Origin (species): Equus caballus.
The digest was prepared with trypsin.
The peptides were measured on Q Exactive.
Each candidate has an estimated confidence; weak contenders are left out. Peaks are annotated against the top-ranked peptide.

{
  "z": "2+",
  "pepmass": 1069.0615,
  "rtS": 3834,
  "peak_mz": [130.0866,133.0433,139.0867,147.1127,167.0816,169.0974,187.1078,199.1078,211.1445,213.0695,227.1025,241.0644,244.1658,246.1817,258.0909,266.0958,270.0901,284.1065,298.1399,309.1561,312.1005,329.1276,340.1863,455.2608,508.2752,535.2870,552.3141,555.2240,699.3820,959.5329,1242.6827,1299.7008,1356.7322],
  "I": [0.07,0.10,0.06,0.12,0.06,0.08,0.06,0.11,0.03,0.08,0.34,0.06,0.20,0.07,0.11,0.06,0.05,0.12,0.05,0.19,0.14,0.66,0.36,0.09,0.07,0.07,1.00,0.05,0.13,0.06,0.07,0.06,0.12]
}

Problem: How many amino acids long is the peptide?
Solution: 20 residues.

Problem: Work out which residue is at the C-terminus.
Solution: Lysine [K].

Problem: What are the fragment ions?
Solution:
y1-NH3: 130.09
a1: 133.04
y1: 147.11
int. PA: 169.10
int. SV: 187.11
int. PE-CO: 199.11
int. PE: 227.10
y2: 244.17
b2: 258.09
int. APE: 298.14
int. PPN: 309.16
b3: 329.13
int. PEL: 340.19
y4: 455.26
int. PAPEL: 508.28
y5-NH3: 535.29
y5: 552.31
b5: 555.22
y6: 699.38
y8: 959.53
y11: 1242.68
y12: 1299.70
y13: 1356.73

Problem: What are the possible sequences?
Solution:
#1 C(+57.02)PAPELLGGPSVFIFPPNPK, 0.99

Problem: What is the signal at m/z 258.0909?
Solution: It is b2 at m/z 258.0909: the first 2 residues (CP), charge 1+.